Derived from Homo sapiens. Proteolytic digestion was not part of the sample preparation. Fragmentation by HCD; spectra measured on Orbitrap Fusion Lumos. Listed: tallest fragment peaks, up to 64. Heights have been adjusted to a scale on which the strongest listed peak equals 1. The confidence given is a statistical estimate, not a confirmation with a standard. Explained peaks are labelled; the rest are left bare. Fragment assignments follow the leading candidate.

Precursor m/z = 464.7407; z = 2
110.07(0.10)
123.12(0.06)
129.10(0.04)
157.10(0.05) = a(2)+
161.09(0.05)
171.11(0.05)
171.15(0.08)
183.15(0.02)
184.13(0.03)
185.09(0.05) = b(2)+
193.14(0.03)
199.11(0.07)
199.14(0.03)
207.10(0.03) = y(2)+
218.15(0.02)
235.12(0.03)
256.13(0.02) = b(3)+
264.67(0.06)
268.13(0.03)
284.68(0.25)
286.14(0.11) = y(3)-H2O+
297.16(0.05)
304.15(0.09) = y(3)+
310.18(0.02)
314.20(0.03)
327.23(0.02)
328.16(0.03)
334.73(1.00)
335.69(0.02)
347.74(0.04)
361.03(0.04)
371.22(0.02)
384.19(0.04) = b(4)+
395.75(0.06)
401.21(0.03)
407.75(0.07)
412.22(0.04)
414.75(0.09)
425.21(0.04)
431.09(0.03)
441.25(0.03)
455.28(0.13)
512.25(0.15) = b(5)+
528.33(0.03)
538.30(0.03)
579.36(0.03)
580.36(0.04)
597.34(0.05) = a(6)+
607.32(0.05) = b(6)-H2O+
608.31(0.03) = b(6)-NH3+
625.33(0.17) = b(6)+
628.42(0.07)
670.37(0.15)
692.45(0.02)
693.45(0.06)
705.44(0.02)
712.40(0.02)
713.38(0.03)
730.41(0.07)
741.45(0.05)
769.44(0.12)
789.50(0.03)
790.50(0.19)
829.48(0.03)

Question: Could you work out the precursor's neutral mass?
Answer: Computed: 927.467 Da. Method: (m/z − 1.00728) × 2.

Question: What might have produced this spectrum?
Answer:
1. SPAQQLPTS (confidence 99%)

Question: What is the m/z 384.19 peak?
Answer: mz=384.19; ion=b(4)+; description=the first 4 residues (SPAQ), charge 1+